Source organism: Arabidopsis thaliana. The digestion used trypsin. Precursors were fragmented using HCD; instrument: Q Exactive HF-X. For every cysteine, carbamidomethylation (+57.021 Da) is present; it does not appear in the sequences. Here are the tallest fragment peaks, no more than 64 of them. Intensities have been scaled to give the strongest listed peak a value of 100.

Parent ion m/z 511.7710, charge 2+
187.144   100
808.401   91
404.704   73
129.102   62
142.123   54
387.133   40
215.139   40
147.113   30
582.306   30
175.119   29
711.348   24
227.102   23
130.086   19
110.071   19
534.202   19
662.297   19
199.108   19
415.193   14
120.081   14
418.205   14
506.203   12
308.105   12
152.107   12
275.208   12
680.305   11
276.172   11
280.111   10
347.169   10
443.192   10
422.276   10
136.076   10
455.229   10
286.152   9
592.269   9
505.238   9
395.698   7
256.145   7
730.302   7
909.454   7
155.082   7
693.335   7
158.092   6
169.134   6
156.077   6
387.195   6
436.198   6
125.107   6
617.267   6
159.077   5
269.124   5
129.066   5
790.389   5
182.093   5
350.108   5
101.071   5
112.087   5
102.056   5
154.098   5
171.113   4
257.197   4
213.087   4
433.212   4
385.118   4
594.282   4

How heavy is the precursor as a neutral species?
The calculation (m/z − 1.00728) × 2 returns 1021.527 Da.

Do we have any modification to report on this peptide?
Nope.

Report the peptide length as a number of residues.
It has 8 residues.

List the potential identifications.
ITPECFKK
Conf.: 99%

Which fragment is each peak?
102.06 = imm. E, 120.08 = imm. F, 129.10 = y1-H2O, 130.09 = y1-NH3, 147.11 = y1, 171.11 = int TP-CO, 187.14 = a2, 199.11 = int TP, 215.14 = b2, 227.10 = int PE, 257.20 = y2-H2O, 275.21 = y2, 276.17 = int FK, 280.11 = int CF-CO, 308.11 = int CF, 347.17 = y5-H2O++, 387.13 = int PEC, 395.70 = y6-H2O++, 404.70 = y6++, 422.28 = y3, 436.20 = int CFK, 455.23 = y7++, 534.20 = int PECF, 582.31 = y4, 662.30 = int PECFK, 693.34 = y5-H2O, 711.35 = y5, 790.39 = y6-H2O, 808.40 = y6, 909.45 = y7

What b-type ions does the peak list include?
b2.

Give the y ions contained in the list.
y1, y2, y3, y4, y5, y6 and y7.

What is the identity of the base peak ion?
The identity of the m/z 187.144 peak is a2: the first 2 residues (IT), charge 1+, minus CO.

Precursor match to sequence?
We calculate m/z 511.7706, so the error is +0.8 ppm.